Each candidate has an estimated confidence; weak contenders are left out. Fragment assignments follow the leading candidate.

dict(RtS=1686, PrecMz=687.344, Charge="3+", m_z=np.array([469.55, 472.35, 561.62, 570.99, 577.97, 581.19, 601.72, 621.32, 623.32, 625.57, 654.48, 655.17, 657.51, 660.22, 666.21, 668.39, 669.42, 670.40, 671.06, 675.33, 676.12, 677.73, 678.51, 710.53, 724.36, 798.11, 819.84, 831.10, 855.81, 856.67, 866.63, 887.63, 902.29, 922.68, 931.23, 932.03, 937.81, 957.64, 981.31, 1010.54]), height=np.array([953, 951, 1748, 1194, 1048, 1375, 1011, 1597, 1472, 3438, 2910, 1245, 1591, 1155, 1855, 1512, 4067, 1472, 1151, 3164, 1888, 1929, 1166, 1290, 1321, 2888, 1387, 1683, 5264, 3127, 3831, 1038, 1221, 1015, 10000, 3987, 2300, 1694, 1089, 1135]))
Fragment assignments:
b9++	469.55
b11++	561.62
y5	623.32
y17+++	625.57
b14-H2O++	710.53
y6	724.36
y14++	798.11
y15++	866.63
y16++	902.29
y17++	937.81
b18++	957.64
y18++	981.31
y9	1010.54
Proposed peptides: {"VSAAHADRELASQTEAFEK": "99%"}
Modifications: none | Calculated monoisotopic mass: 2058.9970 Da | Source protein: UPF0603 protein Rv2345 (Rv2345, P9WFJ5) | Location: 294-312 | Measured neutral mass: 2059.010 Da | Specificity: one end was not made by the enzyme

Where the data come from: Organism(s): Mycobacterium tuberculosis variant bovis BCG. Sample details: strain: BCG; material: membrane vesicles; extract: SDS-PAGE in-gel tryptic digest. Protein digestion was performed with trypsin. The instrument in this experiment was LTQ Orbitrap Velos Pro. Fragment tolerance: 0.5 m/z.